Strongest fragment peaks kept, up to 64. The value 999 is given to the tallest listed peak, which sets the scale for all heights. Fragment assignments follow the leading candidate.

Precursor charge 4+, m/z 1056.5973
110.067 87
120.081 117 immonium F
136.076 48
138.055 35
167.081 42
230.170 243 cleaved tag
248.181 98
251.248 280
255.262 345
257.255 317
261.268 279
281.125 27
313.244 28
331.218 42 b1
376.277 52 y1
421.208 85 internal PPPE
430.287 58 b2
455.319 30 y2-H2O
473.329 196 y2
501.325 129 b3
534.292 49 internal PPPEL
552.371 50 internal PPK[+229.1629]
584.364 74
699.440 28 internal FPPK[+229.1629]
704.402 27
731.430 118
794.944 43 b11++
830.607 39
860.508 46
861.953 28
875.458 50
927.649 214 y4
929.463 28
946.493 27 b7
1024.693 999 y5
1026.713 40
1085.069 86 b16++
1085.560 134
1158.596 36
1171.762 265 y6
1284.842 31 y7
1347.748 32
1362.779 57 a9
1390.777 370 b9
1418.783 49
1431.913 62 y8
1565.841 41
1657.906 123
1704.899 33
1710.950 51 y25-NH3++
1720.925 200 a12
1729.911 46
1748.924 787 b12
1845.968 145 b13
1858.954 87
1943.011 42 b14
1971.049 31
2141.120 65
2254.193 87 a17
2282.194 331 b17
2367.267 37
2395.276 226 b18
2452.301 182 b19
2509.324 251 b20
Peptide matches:
1. [+229.1629]-TVAPSTC[+57.0215]SK[+229.1629]PTC[+57.0215]PPPELLGGPSVFIFPPK[+229.1629]PK[+229.1629] (prob. 99%)
Precursor error: -2.6 ppm | Intensity explained: 67% | Bond coverage: 21 of 30 | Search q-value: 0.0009 | Stretches of unproven order: P4-C7, S8-K9, P10-T11, P15-E16, P21-V23, P28-K29

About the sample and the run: The sample under study is from Mus musculus. Sample conditions: material: small intestinal organoids. The enzyme used for digestion was trypsin. The mass spectrometer was Orbitrap Exploris 480.